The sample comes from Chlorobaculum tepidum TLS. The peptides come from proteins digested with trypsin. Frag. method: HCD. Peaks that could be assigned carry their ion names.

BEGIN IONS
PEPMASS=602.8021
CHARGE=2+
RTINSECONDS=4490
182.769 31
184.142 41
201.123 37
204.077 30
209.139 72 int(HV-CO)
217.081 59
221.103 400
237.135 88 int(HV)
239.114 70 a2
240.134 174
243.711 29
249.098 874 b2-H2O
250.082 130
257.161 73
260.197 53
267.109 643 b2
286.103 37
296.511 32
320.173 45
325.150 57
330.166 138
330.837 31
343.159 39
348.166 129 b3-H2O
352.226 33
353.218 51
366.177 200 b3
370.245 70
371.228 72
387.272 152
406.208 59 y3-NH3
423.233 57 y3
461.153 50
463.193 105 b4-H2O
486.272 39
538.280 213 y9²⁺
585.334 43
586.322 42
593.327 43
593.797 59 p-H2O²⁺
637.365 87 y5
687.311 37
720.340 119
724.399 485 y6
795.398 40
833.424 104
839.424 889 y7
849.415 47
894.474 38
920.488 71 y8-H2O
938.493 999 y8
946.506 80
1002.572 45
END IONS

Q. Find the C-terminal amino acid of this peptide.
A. R = arginine.

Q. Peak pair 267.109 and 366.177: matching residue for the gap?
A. Gap of 99.068 observed, consistent with residue mass 99.068 for valine (V).

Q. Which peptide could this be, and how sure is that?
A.
  EHVDSTLTFR, almost certain, 99%

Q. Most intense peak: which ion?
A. Peak at m/z 938.493, assigned y8: the last 8 residues (VDSTLTFR), charge 1+.

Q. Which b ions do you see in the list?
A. b2 and b3.

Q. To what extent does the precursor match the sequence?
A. theoretical_mz=602.8015; error=+1.0 ppm.

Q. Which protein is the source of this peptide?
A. Succinate/fumarate oxidoreductase, iron-sulfur protein, putative (CT2041, Q8KAW0), residues 54 to 63.